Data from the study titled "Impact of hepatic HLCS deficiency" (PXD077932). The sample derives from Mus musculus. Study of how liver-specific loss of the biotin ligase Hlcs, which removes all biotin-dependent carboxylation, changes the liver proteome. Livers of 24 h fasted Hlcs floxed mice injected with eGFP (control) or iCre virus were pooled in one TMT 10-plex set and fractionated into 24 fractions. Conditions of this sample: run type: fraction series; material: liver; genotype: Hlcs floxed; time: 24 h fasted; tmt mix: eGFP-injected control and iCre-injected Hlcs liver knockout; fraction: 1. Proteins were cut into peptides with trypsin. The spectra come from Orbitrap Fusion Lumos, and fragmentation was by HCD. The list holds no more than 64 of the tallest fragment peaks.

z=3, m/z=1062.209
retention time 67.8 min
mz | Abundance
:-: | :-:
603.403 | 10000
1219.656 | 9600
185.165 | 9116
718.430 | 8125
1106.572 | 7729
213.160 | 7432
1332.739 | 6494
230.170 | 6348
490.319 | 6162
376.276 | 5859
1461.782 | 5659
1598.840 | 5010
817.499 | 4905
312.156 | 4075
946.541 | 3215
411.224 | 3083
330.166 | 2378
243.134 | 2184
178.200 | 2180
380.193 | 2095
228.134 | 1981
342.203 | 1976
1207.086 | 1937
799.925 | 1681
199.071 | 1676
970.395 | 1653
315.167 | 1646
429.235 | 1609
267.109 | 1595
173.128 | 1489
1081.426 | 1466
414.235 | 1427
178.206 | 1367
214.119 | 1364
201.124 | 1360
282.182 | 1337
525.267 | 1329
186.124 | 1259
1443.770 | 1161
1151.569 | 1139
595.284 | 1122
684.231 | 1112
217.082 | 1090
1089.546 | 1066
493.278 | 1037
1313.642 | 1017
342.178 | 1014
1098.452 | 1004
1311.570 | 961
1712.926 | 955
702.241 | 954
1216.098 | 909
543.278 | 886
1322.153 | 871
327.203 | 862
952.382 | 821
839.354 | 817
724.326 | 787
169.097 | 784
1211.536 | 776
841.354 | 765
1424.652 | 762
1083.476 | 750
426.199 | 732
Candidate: VLESINVQMDENTLHEILC(cam)EVDLNK(tmt), high
Modified residues: carbamidomethylation on C19 and a TMT 6/10/11-plex tag on K25 | Calculated monoisotopic mass: 3183.5995 Da | Intensity explained: 85% | Protein's organism: Mus musculus | Order taken from the database: V1-L2, N6-Q8, M9-L14
Marked peaks: y3 (603.40), y8 (1219.66), a2 (185.17), y4 (718.43), y7 (1106.57), b2 (213.16), y9 (1332.74), cleaved tag (230.17), y2 (490.32), y1 (376.28), y10 (1461.78), y11 (1598.84), y5 (817.50), int. LES-H2O (312.16), y6 (946.54), b4-H2O (411.22), int. LES (330.17), int. LE (243.13), int. LHE (380.19), int. IN (228.13), b3 (342.20), y18-NH3++ (1207.09), y11++ (799.93), int. ES-H2O (199.07), int. SIN (315.17), b4 (429.24), int. HE (267.11), int. SI-CO (173.13), int. SINV (414.24), int. NV (214.12), int. SI (201.12), int. NV-CO (186.12), y10-H2O (1443.77), y17++ (1151.57), int. ES (217.08), y7-NH3 (1089.55), int. LHEI (493.28), y20-NH3++ (1313.64), int. NVQ (342.18), y20++ (1322.15), int. INV (327.20)